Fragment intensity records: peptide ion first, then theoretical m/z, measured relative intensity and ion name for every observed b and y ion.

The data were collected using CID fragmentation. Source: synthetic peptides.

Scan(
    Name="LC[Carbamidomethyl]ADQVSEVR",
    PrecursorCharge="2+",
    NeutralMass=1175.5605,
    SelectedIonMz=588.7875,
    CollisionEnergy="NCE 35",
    masses=[175.119, 274.187, 345.159, 403.230, 460.186, 490.262, 532.245, 687.313, 717.389, 774.345, 832.416, 903.453, 1002.456, 1063.484],
    heights=[41, 388, 82, 82, 143, 428, 326, 184, 184, 82, 347, 1000, 82, 20],
    ion=["y1", "y2", "b3", "y3", "b4", "y4", "y9^2", "b6", "y6", "b7", "y7", "y8", "b9", "y9"]
)

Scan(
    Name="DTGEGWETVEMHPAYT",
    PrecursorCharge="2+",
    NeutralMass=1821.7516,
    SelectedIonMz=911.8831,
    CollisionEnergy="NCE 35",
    masses=[283.129, 403.146, 451.219, 460.167, 588.278, 589.263, 646.247, 682.303, 710.814, 719.318, 735.304, 770.822, 775.289, 803.846, 848.361, 852.354, 854.370, 876.337, 947.429, 975.405, 1048.477, 1104.448, 1177.519, 1235.489, 1363.599, 1372.547, 1420.620, 1540.637],
    heights=[20, 40, 160, 20, 130, 60, 160, 10, 10, 160, 10, 40, 240, 90, 1000, 440, 90, 110, 250, 340, 440, 90, 390, 100, 80, 170, 180, 40],
    ion=["y2", "b4", "y4", "b5", "y5", "y10^2", "b6", "y11^2", "y12^2", "y6", "b13^2", "b14^2", "b7", "y14^2", "y7", "b15^2", "y15^2", "b8", "y8", "b9", "y9", "b10", "y10", "b11", "y11", "b12", "y12", "b14"]
)

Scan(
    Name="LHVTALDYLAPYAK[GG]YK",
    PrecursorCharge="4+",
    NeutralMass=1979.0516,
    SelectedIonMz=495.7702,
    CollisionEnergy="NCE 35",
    masses=[184.776, 251.150, 295.161, 318.197, 356.534, 375.711, 393.711, 410.889, 442.237, 449.231, 451.266, 457.243, 477.756, 486.926, 513.785, 522.303, 534.298, 549.303, 552.314, 615.830, 623.351, 635.388, 673.343, 750.414, 786.414, 883.467, 913.478],
    heights=[10, 30, 30, 60, 80, 120, 20, 360, 610, 190, 10, 380, 1000, 40, 230, 70, 280, 110, 10, 270, 70, 120, 90, 180, 10, 30, 100],
    ion=["y3^3", "b2", "y6^3", "b6^2", "y8^3", "b7^2", "y5^2", "y9^3", "y6^2", "y10^3", "b4", "b8^2", "y7^2", "y11^3", "b9^2", "b5", "y8^2", "b10^2", "y3", "y9^2", "y4", "b6", "y10^2", "b7", "y5", "y6", "b8"]
)

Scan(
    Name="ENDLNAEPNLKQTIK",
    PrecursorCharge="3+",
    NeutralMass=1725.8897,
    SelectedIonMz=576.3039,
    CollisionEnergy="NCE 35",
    masses=[244.093, 245.155, 260.197, 359.120, 361.245, 422.766, 471.293, 489.303, 535.814, 586.247, 617.398, 619.804, 628.354, 657.284, 684.896, 730.482, 734.357, 742.409, 786.326, 790.899, 799.431, 941.578],
    heights=[20, 10, 10, 20, 10, 10, 1000, 40, 400, 10, 30, 240, 740, 20, 200, 20, 60, 220, 20, 30, 40, 40],
    ion=["b2", "y4^2", "y2", "b3", "y3", "y7^2", "y8^2", "y4", "y9^2", "b5", "y5", "b11^2", "y11^2", "b6", "y12^2", "y6", "b13^2", "y13^2", "b7", "b14^2", "y14^2", "y8"]
)

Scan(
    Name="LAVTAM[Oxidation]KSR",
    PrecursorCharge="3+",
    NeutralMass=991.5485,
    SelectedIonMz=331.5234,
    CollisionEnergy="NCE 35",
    masses=[185.128, 304.663, 355.187, 404.721, 440.239],
    heights=[120, 10, 80, 1000, 420],
    ion=["b2", "y5^2", "y6^2", "y7^2", "y8^2"]
)

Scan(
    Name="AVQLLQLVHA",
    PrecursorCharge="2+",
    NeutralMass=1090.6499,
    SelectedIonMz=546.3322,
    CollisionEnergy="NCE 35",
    masses=[171.113, 227.114, 299.171, 326.182, 340.708, 397.250, 412.255, 439.266, 461.279, 501.808, 510.814, 525.340, 567.325, 653.398, 680.409, 766.482, 793.493, 865.551, 921.552],
    heights=[50, 570, 340, 310, 20, 40, 340, 560, 750, 690, 190, 610, 700, 340, 590, 420, 490, 1000, 190],
    ion=["b2", "y2", "b3", "y3", "y6^2", "y7^2", "b4", "y4", "y8^2", "b9^2", "y9^2", "b5", "y5", "b6", "y6", "b7", "y7", "b8", "y8"]
)

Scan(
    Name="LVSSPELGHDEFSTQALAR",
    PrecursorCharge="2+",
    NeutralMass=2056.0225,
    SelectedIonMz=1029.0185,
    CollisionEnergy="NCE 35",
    masses=[359.240, 430.277, 558.336, 613.319, 637.810, 659.383, 666.321, 722.863, 726.403, 746.416, 783.425, 787.384, 835.910, 879.426, 893.484, 906.444, 920.484, 922.942, 972.477, 1022.527, 1035.510, 1137.553, 1164.553, 1274.612, 1311.622, 1331.634, 1398.654, 1444.718, 1499.701, 1573.760, 1627.760, 1670.813, 1698.797, 1811.881, 1844.877, 1882.918],
    heights=[20, 50, 30, 20, 40, 60, 30, 100, 30, 150, 20, 20, 1000, 360, 190, 60, 110, 710, 80, 100, 20, 340, 70, 290, 70, 620, 20, 170, 10, 30, 30, 120, 20, 30, 20, 30],
    ion=["y3", "y4", "y5", "b6", "y11^2", "y6", "y12^2", "y13^2", "b7", "y7", "b8", "y14^2", "y15^2", "y16^2", "y8", "b17^2", "b9", "y17^2", "y18^2", "y9", "b10", "y10", "b11", "y11", "b12", "y12", "b13", "y13", "b14", "y14", "b15", "y15", "b16", "b17", "y17", "b18"]
)

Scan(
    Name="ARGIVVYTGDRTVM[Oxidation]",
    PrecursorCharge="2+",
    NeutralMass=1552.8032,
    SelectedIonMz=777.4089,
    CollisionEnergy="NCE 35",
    masses=[398.251, 497.319, 516.777, 522.270, 594.828, 596.388, 645.352, 663.840, 694.319, 759.451, 795.367, 958.430, 1032.547, 1057.498, 1326.672],
    heights=[95, 95, 95, 286, 190, 48, 143, 48, 333, 1000, 48, 95, 571, 95, 95],
    ion=["b4", "b5", "b10^2", "y4", "b11^2", "b6", "b12^2", "y12^2", "y6", "b7", "y7", "y8", "b10", "y9", "y12"]
)

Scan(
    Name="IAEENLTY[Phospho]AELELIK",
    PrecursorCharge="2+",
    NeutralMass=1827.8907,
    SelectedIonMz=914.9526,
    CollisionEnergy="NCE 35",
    masses=[260.197, 314.171, 373.281, 443.214, 502.324, 529.762, 557.257, 615.408, 636.828, 670.341, 693.849, 744.450, 758.371, 771.388, 815.487, 822.892, 858.411, 1014.418, 1058.517, 1085.455, 1159.565, 1214.498, 1272.649, 1327.582, 1386.692, 1456.624, 1515.734, 1569.708, 1682.792],
    heights=[20, 30, 140, 80, 170, 70, 190, 100, 70, 240, 70, 180, 260, 100, 450, 90, 760, 120, 570, 50, 1000, 110, 390, 110, 360, 200, 100, 90, 50],
    ion=["y2", "b3", "y3", "b4", "y4", "y8^2", "b5", "y5", "y10^2", "b6", "y11^2", "y6", "y12^2", "b7", "y7", "y13^2", "y14^2", "b8", "y8", "b9", "y9", "b10", "y10", "b11", "y11", "b12", "y12", "b13", "b14"]
)

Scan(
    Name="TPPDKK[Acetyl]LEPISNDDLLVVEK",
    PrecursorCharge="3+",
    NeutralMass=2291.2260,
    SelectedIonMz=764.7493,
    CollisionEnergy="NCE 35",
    masses=[276.155, 355.198, 375.224, 408.247, 411.187, 411.740, 465.761, 474.292, 476.261, 522.782, 524.787, 539.282, 566.298, 581.329, 587.376, 622.840, 624.845, 671.367, 681.867, 700.460, 709.388, 735.888, 739.380, 792.430, 796.894, 815.487, 822.472, 853.436, 877.483, 909.978, 930.514, 941.530, 951.515, 959.512, 999.044, 1009.046, 1044.557, 1047.570, 1048.567, 1073.568, 1096.096, 1131.589, 1161.651, 1244.673, 1341.726],
    heights=[30, 10, 130, 30, 70, 60, 20, 110, 190, 40, 70, 10, 90, 340, 110, 90, 140, 1000, 300, 290, 20, 130, 90, 40, 60, 100, 150, 70, 80, 140, 240, 80, 680, 290, 80, 130, 220, 920, 150, 30, 20, 530, 100, 60, 240],
    ion=["y2", "b6^2", "y3", "y7^2", "b4", "b7^2", "y8^2", "y4", "b8^2", "y9^2", "b9^2", "b5", "y10^2", "b10^2", "y5", "y11^2", "b11^2", "y12^2", "b12^2", "y6", "b6", "y13^2", "b13^2", "y14^2", "b14^2", "y7", "b7", "b15^2", "y15^2", "b16^2", "y8", "y16^2", "b8", "b17^2", "y17^2", "b18^2", "y9", "y18^2", "b9", "b19^2", "y19^2", "y10", "b10", "y11", "y12"]
)

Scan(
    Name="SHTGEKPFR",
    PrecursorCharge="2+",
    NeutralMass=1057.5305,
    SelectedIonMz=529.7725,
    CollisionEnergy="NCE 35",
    masses=[175.119, 225.098, 256.609, 322.187, 326.146, 367.203, 369.182, 383.167, 417.727, 419.240, 442.717, 486.257, 512.210, 547.335, 640.305, 676.378, 733.399, 737.358, 834.447, 884.426],
    heights=[194, 613, 65, 65, 226, 32, 258, 32, 258, 258, 516, 194, 774, 258, 161, 97, 774, 645, 1000, 161],
    ion=["y1", "b2", "b5^2", "y2", "b3", "y6^2", "b7^2", "b4", "y7^2", "y3", "b8^2", "y8^2", "b5", "y4", "b6", "y5", "y6", "b7", "y7", "b8"]
)

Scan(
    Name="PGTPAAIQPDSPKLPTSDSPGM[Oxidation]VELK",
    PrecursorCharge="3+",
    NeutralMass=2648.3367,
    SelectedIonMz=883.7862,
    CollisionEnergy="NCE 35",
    masses=[256.129, 353.182, 389.239, 395.212, 424.219, 488.308, 495.256, 496.242, 590.282, 608.340, 635.343, 638.808, 687.375, 692.365, 695.350, 736.399, 759.398, 789.417, 807.924, 829.941, 833.452, 851.440, 876.450, 908.953, 930.971, 948.479, 957.480, 979.497, 991.477, 1021.509, 1035.510, 1078.509, 1081.525, 1113.570, 1131.060, 1132.563, 1149.088, 1179.556, 1195.581, 1197.615, 1248.139, 1252.123, 1260.658, 1276.609, 1373.742, 1389.693],
    heights=[31, 41, 10, 10, 31, 20, 71, 31, 143, 102, 20, 133, 112, 31, 112, 184, 71, 133, 102, 41, 41, 479, 122, 10, 41, 204, 1000, 20, 61, 275, 31, 357, 71, 347, 31, 20, 163, 41, 133, 867, 71, 31, 71, 449, 51, 41],
    ion=["b3", "b4", "y3", "y7^2", "b5", "y4", "b6", "y9^2", "y11^2", "b7", "y5", "y12^2", "b14^2", "y6", "y13^2", "b8", "y14^2", "y7", "y15^2", "b17^2", "b9", "y16^2", "y8", "y17^2", "b19^2", "b10", "y18^2", "b20^2", "y9", "y19^2", "b11", "y10", "b22^2", "y21^2", "b23^2", "b12", "y22^2", "y11", "b24^2", "y23^2", "y24^2", "b25^2", "b13", "y12", "b14", "y13"]
)